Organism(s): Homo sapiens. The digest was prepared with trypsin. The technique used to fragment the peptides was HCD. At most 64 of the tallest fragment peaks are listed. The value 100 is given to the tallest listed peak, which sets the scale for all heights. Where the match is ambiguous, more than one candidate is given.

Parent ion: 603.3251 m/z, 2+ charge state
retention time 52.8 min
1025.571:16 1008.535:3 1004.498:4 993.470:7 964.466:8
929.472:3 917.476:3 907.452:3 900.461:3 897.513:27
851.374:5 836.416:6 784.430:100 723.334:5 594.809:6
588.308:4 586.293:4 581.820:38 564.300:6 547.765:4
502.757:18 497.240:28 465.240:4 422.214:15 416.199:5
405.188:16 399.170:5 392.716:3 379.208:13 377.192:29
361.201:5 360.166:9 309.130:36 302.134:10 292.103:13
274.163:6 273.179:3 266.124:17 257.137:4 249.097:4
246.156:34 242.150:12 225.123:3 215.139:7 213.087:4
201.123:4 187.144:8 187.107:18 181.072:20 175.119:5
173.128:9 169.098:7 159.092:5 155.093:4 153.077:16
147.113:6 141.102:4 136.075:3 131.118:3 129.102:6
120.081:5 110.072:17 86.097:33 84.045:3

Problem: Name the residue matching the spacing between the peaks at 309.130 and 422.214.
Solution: They sit 113.084 apart, and that matches leucine or isoleucine (L/I) (residue mass 113.084).

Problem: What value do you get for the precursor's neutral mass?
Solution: That works out to 1204.636 Da: (m/z − 1.00728) × 2.

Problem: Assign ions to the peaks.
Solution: y1 +R (175.119), y2 +A (246.156), y5 +NID (588.308), y7 +PV (784.430), y7++ (392.716), y8 +L (897.513), y9 +Q (1025.571), b1 +[Carbamyl]-H (181.072), b2 +Q (309.130), b3 +L (422.214), b2-NH3 (292.103), b3-NH3 (405.188), a1 (153.077), parent-NH3++ (594.809), internal-QL (242.150), Imm-Q-NH3 (84.045), Imm-L/I (86.097), Imm-H (110.072)

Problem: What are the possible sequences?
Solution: [Carbamyl]-HQLPVNIDAR [0.99]